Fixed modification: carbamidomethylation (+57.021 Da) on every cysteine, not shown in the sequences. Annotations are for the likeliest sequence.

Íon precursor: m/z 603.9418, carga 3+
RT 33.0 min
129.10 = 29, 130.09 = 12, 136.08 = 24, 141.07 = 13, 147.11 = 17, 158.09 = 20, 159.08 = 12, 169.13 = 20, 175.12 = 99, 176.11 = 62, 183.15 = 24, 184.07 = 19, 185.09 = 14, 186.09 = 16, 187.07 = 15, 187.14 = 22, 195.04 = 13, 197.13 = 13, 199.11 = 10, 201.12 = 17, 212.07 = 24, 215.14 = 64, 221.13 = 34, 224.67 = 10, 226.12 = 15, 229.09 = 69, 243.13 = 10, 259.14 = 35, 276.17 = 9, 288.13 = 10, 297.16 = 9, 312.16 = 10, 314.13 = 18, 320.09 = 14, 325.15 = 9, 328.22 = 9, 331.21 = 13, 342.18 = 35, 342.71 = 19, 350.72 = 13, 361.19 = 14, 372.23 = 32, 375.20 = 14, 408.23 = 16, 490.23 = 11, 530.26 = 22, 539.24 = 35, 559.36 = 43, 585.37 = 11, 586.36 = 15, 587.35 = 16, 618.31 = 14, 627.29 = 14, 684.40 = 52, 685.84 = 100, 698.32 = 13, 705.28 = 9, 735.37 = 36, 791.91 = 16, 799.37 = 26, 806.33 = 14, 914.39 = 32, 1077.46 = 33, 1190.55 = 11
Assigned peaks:
175.12 → y1 +R
375.20 → y3 +AE
490.23 → y4 +D
627.29 → y5 +H
698.32 → y6 +A
799.37 → y7 +T
914.39 → y8 +D
1077.46 → y9 +Y
1190.55 → y10 +L
158.09 → y1-17
288.13 → b3-18
221.13 → a2
186.09 → internal GGA
136.08 → imm Y
Match: FTGEGGALYDTAHDAER
ID confidence: confident, 99%
Other contenders: none close
Calculated mass: 1808.7966 Da
Error: +3.9 ppm
Bond coverage: 9 of 16
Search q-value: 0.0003
Measured neutral mass: 1808.804 Da
Order not fixed by the main ion series: F1-A7, A15-E16

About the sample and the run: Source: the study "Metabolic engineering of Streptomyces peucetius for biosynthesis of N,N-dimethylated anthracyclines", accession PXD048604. Sample from Streptomyces peucetius subsp. caesius. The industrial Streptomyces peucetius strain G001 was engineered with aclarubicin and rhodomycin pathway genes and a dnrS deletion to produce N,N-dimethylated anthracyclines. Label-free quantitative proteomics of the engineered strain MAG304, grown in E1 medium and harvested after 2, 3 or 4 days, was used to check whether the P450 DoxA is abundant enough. The protein sample was treated with trypsin for digestion. Instrument and fragmentation method: Q Exactive HF, HCD.